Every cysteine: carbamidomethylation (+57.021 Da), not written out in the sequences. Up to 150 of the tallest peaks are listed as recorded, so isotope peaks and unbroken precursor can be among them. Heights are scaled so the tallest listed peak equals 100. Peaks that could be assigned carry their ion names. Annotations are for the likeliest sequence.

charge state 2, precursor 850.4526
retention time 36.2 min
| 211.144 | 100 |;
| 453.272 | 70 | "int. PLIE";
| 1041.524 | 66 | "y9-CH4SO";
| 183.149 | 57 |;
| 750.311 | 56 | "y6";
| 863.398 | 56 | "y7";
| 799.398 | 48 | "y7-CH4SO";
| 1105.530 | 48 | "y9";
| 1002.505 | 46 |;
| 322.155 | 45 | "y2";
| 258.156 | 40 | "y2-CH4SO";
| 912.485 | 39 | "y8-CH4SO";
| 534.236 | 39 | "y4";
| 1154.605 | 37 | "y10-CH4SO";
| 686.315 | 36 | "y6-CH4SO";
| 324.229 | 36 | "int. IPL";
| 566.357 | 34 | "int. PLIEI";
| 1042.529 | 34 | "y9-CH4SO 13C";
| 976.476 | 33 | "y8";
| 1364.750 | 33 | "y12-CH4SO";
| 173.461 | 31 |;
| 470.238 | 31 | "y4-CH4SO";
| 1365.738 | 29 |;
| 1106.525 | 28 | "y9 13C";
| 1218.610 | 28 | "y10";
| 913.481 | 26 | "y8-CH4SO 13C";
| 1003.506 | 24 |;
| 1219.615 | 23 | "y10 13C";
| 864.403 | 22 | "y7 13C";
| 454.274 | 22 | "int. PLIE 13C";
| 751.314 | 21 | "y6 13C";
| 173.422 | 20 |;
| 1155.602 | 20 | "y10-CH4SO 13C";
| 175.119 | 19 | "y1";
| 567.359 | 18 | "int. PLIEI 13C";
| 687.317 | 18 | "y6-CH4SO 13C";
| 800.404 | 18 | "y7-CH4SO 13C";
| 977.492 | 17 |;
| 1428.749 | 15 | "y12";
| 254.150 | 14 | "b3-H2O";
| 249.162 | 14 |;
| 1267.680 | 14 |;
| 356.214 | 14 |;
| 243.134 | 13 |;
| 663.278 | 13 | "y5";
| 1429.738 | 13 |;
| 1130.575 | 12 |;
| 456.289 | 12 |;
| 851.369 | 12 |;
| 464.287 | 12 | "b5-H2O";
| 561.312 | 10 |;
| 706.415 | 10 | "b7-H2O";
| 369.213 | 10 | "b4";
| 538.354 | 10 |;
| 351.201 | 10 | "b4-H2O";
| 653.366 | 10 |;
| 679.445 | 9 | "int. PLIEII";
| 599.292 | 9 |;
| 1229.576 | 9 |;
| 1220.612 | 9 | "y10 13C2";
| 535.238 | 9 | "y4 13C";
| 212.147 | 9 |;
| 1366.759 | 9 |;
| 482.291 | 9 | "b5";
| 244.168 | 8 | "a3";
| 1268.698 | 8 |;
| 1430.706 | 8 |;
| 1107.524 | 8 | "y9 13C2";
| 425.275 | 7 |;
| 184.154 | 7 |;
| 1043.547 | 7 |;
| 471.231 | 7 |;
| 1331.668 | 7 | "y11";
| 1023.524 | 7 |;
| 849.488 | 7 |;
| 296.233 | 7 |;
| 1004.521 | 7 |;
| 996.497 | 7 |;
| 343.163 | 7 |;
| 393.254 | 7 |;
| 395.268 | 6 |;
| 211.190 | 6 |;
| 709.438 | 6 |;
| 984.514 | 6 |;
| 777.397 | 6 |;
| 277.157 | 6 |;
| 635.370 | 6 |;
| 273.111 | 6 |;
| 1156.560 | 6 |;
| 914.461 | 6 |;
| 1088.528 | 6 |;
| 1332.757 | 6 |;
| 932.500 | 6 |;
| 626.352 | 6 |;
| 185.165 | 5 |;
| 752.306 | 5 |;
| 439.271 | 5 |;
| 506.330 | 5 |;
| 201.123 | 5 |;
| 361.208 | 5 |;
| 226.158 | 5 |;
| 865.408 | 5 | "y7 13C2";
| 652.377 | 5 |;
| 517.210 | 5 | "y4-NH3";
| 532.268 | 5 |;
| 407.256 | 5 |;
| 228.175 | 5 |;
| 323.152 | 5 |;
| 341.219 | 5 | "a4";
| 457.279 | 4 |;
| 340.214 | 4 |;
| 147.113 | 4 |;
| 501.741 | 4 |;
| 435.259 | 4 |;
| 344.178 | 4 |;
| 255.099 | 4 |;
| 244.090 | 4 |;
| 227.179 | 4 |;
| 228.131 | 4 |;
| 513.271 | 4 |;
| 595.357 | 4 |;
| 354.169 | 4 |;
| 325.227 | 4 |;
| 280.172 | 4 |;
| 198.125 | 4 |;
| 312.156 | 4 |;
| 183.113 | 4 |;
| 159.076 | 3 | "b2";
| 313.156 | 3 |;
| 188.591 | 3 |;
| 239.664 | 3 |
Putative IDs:
#1 ASIPLIEIISEPDM(+15.99)R	99%
Modified residues: oxidation on M14
Molecular formula: C74H126N18O25S
Calculated mass: 1698.8862 Da
Cleavages seen: 12 of 14
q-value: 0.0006
Measured neutral mass: 1698.891 Da
Residues whose order the peaks leave open: A1-S2, P12-D13

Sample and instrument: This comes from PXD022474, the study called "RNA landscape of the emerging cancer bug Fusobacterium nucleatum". Sample from Fusobacterium nucleatum subsp. nucleatum ATCC 23726. Proteins alkylated, acetone precipitated and trypsin digested; peptides desalted and analysed by nano LC-MS/MS on an Orbitrap Fusion with PicoView ion source. Experimental condition: strain: ATCC 23726. Protease: trypsin. Instrument and fragmentation method: Orbitrap Fusion, HCD.